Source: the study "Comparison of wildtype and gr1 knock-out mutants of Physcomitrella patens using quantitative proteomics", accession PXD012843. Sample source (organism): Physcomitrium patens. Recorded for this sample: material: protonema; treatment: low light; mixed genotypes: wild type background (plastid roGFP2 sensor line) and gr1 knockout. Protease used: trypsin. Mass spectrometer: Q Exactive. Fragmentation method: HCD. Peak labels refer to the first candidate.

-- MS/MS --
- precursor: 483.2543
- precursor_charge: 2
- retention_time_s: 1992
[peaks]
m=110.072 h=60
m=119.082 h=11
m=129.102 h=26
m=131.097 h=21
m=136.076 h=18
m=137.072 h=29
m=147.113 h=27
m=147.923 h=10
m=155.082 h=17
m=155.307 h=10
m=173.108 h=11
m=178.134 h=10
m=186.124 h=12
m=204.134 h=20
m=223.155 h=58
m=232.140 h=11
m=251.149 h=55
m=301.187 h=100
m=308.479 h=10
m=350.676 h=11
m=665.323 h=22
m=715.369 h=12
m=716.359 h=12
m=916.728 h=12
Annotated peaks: 301.187 = y3, 110.072 = imm. H, 223.155 = a2, 251.149 = b2, 147.113 = y1, 129.102 = y1-H2O, 665.323 = b6, 204.134 = y2, 155.082 = int PG, 715.369 = y7, 186.124 = y2-H2O
Best hit: HIIEGDPGK (confidence 95%)
Mods: none | Elemental formula: C42H68N12O14 | Theoretical neutral mass: 964.4978 Da | Error: -3.9 ppm | Intensity explained: 70% | Backbone bonds with an ion: 4 of 8 | Protein: UspA domain-containing protein (LOC112290450, A9SXI0) | Residues: 105-113 | Protein's organism: Physcomitrium patens | Order not shown by the fragments: H1-I2, I3-D6